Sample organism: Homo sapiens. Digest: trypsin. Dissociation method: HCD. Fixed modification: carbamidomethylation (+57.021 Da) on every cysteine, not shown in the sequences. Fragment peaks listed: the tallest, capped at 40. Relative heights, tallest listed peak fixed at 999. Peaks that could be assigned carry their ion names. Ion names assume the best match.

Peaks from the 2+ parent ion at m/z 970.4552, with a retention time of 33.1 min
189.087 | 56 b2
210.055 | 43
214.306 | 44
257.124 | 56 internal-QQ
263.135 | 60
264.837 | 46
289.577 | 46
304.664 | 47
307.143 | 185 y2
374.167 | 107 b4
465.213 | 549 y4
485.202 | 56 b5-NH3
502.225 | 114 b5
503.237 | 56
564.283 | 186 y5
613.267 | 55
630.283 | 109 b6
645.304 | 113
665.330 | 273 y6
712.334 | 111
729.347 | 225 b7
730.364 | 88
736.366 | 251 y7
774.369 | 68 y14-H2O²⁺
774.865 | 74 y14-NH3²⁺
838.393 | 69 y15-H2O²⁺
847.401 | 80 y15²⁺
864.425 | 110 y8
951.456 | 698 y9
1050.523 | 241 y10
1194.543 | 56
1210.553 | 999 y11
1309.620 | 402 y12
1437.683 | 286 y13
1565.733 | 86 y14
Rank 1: TSGQQQVCVSQATVGTCK picked at isotope +1
P(correct): 90%
Also possible: none
PTMs: only the fixed ones
Molecular formula: C76H131N25O30S2
Monoisotopic mass: 1937.8935 Da
Cleavages seen: 14 of 17
Taxon: Homo sapiens
Measured neutral mass: 1938.896 Da (M+1 peak)